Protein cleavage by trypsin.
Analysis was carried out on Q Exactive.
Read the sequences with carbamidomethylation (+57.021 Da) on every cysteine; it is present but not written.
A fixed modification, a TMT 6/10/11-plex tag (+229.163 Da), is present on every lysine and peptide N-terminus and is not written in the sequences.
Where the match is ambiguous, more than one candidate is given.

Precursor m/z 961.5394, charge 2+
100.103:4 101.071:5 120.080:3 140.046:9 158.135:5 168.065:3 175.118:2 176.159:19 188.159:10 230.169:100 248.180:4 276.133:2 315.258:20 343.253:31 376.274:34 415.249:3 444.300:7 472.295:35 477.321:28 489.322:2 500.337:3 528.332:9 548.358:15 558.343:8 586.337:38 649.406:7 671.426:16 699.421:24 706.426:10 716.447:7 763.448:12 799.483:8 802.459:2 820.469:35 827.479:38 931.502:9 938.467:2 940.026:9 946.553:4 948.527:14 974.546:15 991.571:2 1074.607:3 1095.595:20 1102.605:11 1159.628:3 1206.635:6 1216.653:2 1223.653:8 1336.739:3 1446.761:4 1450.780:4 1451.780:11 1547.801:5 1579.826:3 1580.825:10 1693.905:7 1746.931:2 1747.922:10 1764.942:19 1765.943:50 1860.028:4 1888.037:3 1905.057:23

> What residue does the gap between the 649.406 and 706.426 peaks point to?
The spacing comes out at 57.020. That corresponds to glycine (G), residue mass 57.021.

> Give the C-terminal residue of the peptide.
Residue: lysine (K).

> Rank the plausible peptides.
LENLQFQGGGTATK, 99%

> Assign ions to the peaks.
ion	m/z
intact tag	230.169
b3	586.337
b5	827.479
b2	472.295
y7	820.469
y1	376.274
b1	343.253
y2	477.321
b4	699.421
a1	315.258
y9	1095.595
a4	671.426
b6	974.546
y3	548.358
y8	948.527
y6	763.448
b7	1102.605
y5	706.426
y8-NH3	931.502
y10	1223.653
a5	799.483
a3	558.343
a2	444.300
y4	649.406
y10-NH3	1206.635
Q immonium	101.071
a6	946.553
y12	1450.780
y11	1336.739
a7	1074.607
b8	1159.628
y13	1579.826
F immonium	120.080
b9	1216.653
y7-H2O	802.459
int(QF)	276.133